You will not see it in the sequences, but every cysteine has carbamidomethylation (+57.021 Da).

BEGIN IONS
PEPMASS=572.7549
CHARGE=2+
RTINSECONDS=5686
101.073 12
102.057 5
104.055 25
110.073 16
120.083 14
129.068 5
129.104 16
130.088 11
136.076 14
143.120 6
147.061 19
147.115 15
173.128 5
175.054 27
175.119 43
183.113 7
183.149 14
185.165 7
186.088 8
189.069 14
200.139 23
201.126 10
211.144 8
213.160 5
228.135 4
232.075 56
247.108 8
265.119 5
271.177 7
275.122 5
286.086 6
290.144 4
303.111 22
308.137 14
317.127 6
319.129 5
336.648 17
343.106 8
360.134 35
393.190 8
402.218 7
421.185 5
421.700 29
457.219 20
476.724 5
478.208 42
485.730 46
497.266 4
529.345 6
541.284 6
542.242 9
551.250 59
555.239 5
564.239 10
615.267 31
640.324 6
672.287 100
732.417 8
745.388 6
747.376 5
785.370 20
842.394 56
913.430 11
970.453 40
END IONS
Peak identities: {"175.119": "y1 +R", "290.144": "y2 +D", "421.185": "y3 +M", "478.208": "y4 +G", "615.267": "y5 +H", "308.137": "y5^2", "672.287": "y6 +G", "336.648": "y6^2", "785.370": "y7 +L", "393.190": "y7^2", "842.394": "y8 +G", "421.700": "y8^2", "913.430": "y9 +A", "457.219": "y9^2", "970.453": "y10 +G", "485.730": "y10^2", "175.054": "b1 +(+43.01)-M", "232.075": "b2 +G", "303.111": "b3 +A", "360.134": "b4 +G", "476.724": "y10-H2O^2", "147.061": "a1", "564.239": "prec-NH3^2", "186.088": "internal-GAG", "189.069": "internal-GM", "228.135": "internal-GLG", "104.055": "immonium M", "110.073": "immonium H"}
Peptide call: (+43.01)-MGAGLGHGMDR (firm)
Chemical formula: C44H73N17O15S2
Calculated monoisotopic mass: 1143.4913 Da
Precursor mass error: +3.4 ppm
Share of listed intensity explained: 68%
Cleavages seen: 10 of 10
Protein match: Heterogeneous nuclear ribonucleoprotein M (HNRNPM, P52272)
Residues: 419-429
Order not fixed by the main ion series: none

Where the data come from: Material from Homo sapiens was analysed. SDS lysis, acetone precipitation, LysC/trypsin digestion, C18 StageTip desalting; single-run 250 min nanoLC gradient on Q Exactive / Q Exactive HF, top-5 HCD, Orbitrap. Sample details: material: cell line; strain: SNU119. The digesting enzyme was trypsin. Tandem mass spectra were obtained by HCD.